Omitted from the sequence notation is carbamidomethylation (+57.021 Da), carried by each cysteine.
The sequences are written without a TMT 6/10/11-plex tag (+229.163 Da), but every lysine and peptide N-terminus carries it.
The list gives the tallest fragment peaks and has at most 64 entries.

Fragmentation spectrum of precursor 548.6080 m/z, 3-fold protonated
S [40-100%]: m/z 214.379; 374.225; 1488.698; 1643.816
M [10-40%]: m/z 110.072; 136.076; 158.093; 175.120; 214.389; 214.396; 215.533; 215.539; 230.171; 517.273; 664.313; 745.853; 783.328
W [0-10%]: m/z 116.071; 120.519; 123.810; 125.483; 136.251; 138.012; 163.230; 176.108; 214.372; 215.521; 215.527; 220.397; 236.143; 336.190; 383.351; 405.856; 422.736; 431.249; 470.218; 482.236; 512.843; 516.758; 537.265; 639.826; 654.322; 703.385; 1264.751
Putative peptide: SGPPHRGDESGYR - 99%
Modified residues: only the fixed ones
Monoisotopic mass: 1642.8015 Da
Precursor error: +0.4 ppm
Backbone bonds with an ion: 7 of 12
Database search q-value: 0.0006
From protein: Periphilin-1 (PPHLN1, Q8NEY8)
Protein positions: 73-85
Peak identities:
110.072,imm. H
136.076,imm. Y
158.093,y(1)-17
175.120,y(1)
230.171,tag ion
374.225,b(2)
422.736,b(6)-17(2+)
431.249,b(6)(2+)
470.218,y(8)(2+)
482.236,y(4)
517.273,b(8)(2+)
664.313,y(12)(2+)
783.328,y(7)
1643.816,prec

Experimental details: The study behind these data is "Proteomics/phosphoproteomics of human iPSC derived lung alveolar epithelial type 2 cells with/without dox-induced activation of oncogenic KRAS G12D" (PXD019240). Sample organism: Homo sapiens. Proteins were cut into peptides with trypsin. Acquisition instrument: Q Exactive HF-X. Fragments with a clear isotope pattern were recalculated as singly charged ions.